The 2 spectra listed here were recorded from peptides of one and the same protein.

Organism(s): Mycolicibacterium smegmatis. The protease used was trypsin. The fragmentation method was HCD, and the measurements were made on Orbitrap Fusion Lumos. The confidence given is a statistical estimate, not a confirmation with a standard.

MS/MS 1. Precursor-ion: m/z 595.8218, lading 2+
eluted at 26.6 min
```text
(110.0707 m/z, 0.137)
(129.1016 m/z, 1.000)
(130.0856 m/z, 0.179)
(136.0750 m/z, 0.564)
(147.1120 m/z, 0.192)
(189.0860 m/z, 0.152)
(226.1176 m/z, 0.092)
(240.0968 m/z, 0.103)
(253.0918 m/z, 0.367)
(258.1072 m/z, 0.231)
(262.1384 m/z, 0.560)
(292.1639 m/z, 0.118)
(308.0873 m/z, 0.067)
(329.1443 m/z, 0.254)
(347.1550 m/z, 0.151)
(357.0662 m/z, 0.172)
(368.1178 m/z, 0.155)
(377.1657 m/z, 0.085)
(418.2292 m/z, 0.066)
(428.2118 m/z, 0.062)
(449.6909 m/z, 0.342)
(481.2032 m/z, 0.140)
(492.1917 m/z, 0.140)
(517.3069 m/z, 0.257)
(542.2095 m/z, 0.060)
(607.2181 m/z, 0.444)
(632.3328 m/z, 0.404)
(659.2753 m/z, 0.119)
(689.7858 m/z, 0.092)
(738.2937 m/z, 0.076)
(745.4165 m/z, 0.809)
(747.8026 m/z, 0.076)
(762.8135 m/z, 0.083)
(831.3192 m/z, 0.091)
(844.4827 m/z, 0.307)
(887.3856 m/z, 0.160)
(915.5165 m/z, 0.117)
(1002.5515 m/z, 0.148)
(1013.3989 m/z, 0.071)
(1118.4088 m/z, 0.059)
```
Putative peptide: STSAVLDTAAVR, near certain, 99%
Fragment annotation: 189.0860: b2 | 258.1072: b3-18 | 329.1443: b4-18 | 347.1550: b4 | 428.2118: b5-18 | 517.3069: y5 | 632.3328: y6 | 745.4165: y7 | 844.4827: y8 | 915.5165: y9 | 1002.5515: y10

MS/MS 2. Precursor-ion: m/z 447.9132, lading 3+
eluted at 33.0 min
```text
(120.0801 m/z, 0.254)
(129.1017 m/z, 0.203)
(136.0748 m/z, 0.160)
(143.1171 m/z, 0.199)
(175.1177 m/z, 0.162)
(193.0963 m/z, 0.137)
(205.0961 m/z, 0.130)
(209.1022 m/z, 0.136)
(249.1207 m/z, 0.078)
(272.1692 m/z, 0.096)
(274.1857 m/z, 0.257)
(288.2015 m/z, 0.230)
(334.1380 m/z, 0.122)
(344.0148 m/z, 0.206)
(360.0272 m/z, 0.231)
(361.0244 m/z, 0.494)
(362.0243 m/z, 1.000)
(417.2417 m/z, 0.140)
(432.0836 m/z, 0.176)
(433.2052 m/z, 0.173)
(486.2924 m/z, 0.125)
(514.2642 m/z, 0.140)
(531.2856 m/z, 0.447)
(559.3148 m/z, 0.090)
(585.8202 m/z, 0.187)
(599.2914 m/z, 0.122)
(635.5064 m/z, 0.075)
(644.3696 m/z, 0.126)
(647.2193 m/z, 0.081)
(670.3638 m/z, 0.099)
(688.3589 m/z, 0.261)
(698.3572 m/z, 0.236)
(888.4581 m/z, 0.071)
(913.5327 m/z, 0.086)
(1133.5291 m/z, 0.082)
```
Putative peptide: GYAHIGVINELR, near certain, 99%
Fragment annotation: 136.0748: Imm-Y | 175.1177: y1 | 193.0963: a2 | 288.2015: y2 | 417.2417: y3 | 514.2642: y4-17 | 531.2856: y4 | 599.2914: b6 | 644.3696: y5 | 670.3638: a7 | 698.3572: b7 | 913.5327: y8

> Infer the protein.
Patatin (MSMEI_5145, I7GF40).

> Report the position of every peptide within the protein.
GYAHIGVINELR (20-31), STSAVLDTAAVR (219-230).

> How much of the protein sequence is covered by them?
The peptides include 24 of the 340 residues of the protein (7%).